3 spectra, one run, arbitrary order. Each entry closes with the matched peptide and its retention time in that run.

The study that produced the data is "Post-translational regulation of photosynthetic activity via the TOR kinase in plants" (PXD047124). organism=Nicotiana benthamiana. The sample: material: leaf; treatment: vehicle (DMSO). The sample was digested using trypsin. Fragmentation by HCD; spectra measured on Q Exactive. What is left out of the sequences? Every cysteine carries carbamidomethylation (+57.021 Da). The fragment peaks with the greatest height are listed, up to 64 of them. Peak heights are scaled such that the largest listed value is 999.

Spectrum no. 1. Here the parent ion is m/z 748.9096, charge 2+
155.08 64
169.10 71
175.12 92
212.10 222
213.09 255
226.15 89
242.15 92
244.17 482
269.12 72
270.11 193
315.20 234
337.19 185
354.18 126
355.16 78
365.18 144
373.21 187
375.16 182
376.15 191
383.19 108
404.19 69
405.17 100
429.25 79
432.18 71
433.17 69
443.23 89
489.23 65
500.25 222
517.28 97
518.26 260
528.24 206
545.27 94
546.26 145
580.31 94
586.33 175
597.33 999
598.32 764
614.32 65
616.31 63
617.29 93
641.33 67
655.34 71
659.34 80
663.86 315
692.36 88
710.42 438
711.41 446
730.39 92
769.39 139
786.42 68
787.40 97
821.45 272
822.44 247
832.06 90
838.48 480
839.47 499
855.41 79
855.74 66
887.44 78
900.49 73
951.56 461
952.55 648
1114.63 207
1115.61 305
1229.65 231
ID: LGPN[+0.9840]YLQLPANAPK (prob. 98%)
Peak assignments: y2 at 244.17, y3 at 315.20, y4 at 429.25, y6 at 597.33, y7 at 710.42, y8 at 838.48, y9 at 951.56, y10 at 1114.63, y11 at 1229.65, y12(2+) at 663.86, y13(2+) at 692.36, b4 at 383.19, b5 at 546.26, b6 at 659.34, b7 at 787.40, b8 at 900.49, y2-18 at 226.15, y6-17 at 580.31, y8-17 at 821.45, y12-17(2+) at 655.34, b4-18 at 365.18, b5-18 at 528.24, b6-18 at 641.33, b7-18 at 769.39, a5 at 518.26, internal GP at 155.08, internal PA at 169.10, internal PN[+0.9840] at 213.09, internal LQ at 242.15, internal GPN[+0.9840] at 270.11, internal PANA at 354.18, internal PN[+0.9840]Y at 376.15, internal GPN[+0.9840]Y at 433.17, internal PN[+0.9840]YLQ at 617.29
RT (min): 31.4

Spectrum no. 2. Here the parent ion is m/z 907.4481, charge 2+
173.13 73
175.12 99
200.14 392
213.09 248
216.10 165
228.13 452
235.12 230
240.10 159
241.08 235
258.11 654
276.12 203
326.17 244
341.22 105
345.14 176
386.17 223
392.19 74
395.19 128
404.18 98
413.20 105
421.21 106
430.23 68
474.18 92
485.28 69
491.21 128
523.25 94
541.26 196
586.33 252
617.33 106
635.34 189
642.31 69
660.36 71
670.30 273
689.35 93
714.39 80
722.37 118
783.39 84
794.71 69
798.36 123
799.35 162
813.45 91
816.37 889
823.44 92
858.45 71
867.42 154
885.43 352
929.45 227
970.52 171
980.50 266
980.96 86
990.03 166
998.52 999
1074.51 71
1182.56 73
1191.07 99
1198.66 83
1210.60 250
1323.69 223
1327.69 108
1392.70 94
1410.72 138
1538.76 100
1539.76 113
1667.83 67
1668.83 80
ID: KYETLSYLPDLSQEQ (prob. 99%)
Peak assignments: y2 at 276.12, y3 at 404.18, y4 at 491.21, y7 at 816.37, y8 at 929.45, b3 at 421.21, b5 at 635.34, b6 at 722.37, b7 at 885.43, b8 at 998.52, b10 at 1210.60, b11 at 1323.69, b12 at 1410.72, b13 at 1538.76, b14 at 1667.83, y2-18 at 258.11, y3-18 at 386.17, y4-17 at 474.18, y7-18 at 798.36, y7-17 at 799.35, y9-18 at 1074.51, b5-18 at 617.33, b7-18 at 867.42, b8-18 at 980.50, b12-18 at 1392.70, a8 at 970.52, internal PD at 213.09, internal SQ at 216.10, internal LPD at 326.17, internal SQE at 345.14, internal PDLS at 413.20, internal PDLSQ at 541.26, internal PDLSQE at 670.30, b13 M+1 at 1539.76, b14 M+1 at 1668.83
RT (min): 35.3

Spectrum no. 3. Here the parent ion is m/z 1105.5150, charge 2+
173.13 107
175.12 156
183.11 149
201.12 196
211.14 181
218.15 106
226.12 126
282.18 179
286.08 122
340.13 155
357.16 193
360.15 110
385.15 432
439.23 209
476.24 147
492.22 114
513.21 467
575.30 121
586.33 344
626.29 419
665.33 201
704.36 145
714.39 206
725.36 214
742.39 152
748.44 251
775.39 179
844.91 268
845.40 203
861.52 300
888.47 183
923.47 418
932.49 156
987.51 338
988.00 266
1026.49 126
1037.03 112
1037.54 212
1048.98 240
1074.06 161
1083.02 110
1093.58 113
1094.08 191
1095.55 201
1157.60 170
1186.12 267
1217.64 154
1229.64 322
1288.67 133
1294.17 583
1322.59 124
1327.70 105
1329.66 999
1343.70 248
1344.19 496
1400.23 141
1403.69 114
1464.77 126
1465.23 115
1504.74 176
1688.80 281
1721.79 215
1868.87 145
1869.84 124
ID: LPMFGCTDATQ[+0.9840]VLAEVEEAK (prob. 95%)
Peak assignments: y2 at 218.15, y4 at 476.24, y5 at 575.30, y7 at 775.39, y8 at 888.47, y11 at 1217.64, y12 at 1288.67, y13 at 1403.69, y14 at 1504.74, y16 at 1721.79, y17 at 1868.87, y19(2+) at 1048.98, b2 at 211.14, b12 at 1322.59, y2-17 at 201.12
RT (min): 47.7